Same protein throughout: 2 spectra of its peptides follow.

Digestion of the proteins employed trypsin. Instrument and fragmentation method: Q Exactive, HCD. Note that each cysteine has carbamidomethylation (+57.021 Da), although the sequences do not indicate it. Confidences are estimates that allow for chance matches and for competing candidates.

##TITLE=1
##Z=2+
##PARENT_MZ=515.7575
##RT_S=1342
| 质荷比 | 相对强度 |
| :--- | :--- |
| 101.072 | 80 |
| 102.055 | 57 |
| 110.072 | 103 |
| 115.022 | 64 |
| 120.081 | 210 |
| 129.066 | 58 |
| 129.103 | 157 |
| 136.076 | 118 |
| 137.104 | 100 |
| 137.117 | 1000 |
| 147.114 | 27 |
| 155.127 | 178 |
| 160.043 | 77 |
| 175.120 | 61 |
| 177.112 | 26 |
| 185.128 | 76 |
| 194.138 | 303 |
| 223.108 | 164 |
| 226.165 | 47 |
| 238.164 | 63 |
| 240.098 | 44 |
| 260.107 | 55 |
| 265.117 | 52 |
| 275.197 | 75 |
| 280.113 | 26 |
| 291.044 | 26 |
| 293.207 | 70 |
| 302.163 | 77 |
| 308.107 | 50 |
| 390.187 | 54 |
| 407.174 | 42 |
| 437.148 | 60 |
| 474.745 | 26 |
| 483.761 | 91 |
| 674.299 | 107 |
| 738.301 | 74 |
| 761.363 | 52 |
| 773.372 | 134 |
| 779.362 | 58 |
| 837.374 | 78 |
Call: GK[Label:13C(6)15N(2)]VCFEM[Oxidation]K[Label:13C(6)15N(2)]
Probability: 0.99
Close rivals: none
Peak annotations:
y1: 155.127
y2: 302.163
y5: 738.301
y6: 837.374
b2: 194.138
b3: 293.207
y1-H2O: 137.117
y2-CH4SO: 238.164
y6-CH4SO: 773.372
b2-NH3: 177.112
b3-H2O: 275.197
p-CH4SO(2+): 483.761
int(VCF): 407.174
int(CFE): 437.148
imm E: 102.055
imm F: 120.081

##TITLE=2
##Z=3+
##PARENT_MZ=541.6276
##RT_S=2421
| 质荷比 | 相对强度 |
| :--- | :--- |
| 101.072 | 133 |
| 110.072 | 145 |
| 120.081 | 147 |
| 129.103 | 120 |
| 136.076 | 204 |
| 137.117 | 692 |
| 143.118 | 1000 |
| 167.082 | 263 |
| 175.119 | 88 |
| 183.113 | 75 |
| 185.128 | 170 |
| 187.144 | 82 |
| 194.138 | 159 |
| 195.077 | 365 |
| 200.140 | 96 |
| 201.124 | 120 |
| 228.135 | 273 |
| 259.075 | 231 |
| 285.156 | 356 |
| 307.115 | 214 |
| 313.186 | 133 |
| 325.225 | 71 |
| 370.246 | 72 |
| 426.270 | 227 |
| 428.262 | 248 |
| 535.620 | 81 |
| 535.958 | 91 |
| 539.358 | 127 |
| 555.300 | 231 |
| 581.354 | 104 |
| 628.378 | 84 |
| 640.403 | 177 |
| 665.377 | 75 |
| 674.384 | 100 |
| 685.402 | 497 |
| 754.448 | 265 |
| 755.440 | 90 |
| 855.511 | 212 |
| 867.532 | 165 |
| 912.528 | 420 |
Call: QM[Oxidation]ADTGK[Label:13C(6)15N(2)]LNTLLQR[Label:13C(6)15N(4)]
Probability: 0.99
Close rivals: none
Peak annotations:
y1: 185.128
y2: 313.186
y3: 426.270
y4: 539.358
y5: 640.403
y6: 754.448
y7: 867.532
y10(2+): 581.354
y12(2+): 674.384
y12-H2O(2+): 665.377
b2-NH3: 259.075
a1: 101.072
p-H2O(3+): 535.620
p-NH3(3+): 535.958

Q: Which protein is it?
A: Heterogeneous nuclear ribonucleoprotein U (HNRNPU, Q00839, Homo sapiens).

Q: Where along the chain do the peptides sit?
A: GKVCFEMK (332-339), QMADTGKLNTLLQR (545-558).

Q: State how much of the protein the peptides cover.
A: Coverage by residue: 22 of 825 (3%).